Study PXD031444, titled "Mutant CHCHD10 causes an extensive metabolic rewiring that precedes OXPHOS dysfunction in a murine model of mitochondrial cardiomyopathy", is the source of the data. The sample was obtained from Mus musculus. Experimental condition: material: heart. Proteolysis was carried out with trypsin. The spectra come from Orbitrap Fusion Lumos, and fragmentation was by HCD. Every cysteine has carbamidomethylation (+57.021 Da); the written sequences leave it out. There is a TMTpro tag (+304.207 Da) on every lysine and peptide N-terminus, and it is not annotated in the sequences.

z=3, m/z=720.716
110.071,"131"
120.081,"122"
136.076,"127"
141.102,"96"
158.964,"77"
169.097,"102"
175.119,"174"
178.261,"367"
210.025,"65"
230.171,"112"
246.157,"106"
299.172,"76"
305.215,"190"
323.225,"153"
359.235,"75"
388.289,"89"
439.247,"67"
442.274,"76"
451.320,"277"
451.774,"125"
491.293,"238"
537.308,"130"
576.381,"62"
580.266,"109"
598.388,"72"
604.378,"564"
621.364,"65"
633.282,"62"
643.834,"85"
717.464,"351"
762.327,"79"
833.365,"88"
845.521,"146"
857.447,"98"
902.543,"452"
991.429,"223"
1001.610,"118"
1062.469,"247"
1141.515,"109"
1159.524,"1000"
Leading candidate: WLLQGVPAGTAEEEEAR [confident]
Modified residues: only the fixed ones | Share of listed intensity explained: 67% | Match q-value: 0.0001 | Protein match: PALM2-AKAP2 fusion protein (Pakap, O54931) | Protein positions: 50-66 | Organism: Mus musculus | Observed mass: 2159.126 Da | Order not fixed by the main ion series: G9-T10
Fragment ions: 175.119: y1; 246.157: y2; 633.282: y5; 762.327: y6; 833.365: y7; 991.429: y9; 1062.469: y10; 1159.524: y11; 580.266: y11++; 491.293: b1; 604.378: b2; 717.464: b3; 845.521: b4; 902.543: b5; 1001.610: b6; 1141.515: y11-H2O; 576.381: a2; 141.102: int PA-CO; 169.097: int PA; 299.172: int LQG; 305.215: tag ion